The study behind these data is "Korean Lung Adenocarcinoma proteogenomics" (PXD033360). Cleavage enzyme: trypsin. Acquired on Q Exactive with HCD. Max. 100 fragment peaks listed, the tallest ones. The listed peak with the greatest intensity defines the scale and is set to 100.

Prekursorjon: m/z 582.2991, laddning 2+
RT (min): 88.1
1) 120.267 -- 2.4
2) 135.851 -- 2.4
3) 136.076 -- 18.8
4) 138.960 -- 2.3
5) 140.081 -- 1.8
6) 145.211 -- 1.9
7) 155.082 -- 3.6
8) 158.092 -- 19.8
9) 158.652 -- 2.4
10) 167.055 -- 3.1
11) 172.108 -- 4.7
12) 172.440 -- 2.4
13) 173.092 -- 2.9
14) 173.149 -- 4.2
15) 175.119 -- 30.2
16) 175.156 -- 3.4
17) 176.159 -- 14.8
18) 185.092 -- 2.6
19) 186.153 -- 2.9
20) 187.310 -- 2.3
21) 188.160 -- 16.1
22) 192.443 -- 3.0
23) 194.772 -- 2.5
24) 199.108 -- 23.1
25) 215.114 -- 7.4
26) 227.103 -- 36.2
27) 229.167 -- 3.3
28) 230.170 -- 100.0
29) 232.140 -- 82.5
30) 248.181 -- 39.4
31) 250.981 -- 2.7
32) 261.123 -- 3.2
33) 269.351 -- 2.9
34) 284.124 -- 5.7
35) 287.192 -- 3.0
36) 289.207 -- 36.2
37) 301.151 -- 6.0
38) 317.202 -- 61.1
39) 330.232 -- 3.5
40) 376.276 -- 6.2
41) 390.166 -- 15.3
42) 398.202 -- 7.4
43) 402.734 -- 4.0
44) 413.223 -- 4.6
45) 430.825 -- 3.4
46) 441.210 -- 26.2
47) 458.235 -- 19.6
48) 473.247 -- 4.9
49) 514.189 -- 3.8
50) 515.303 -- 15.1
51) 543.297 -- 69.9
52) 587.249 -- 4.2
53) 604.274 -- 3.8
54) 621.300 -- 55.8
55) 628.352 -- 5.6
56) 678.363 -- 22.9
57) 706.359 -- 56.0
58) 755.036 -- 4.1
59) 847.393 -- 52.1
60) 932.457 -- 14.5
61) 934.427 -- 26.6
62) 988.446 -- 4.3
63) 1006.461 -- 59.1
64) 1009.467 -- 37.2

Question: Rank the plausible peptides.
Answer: {"(tmt)-SPEYPEGR": "98%"}

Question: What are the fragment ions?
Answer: 230.170 is whole tag | 232.140 is y2 | 543.297 is b3 | 317.202 is b1 | 706.359 is b4 | 621.300 is y5 | 847.393 is y7 | 227.103 is int(PE) | 289.207 is a1 | 175.119 is y1 | 441.210 is y4-17 | 199.108 is int(PE-28) | 678.363 is a4 | 158.092 is y1-17 | 458.235 is y4 | 136.076 is imm Y | 390.166 is int(PEY) | 515.303 is a3 | 932.457 is b6 | 215.114 is y2-17 | 284.124 is int(PEG) | 604.274 is y5-17 | 261.123 is int(YP)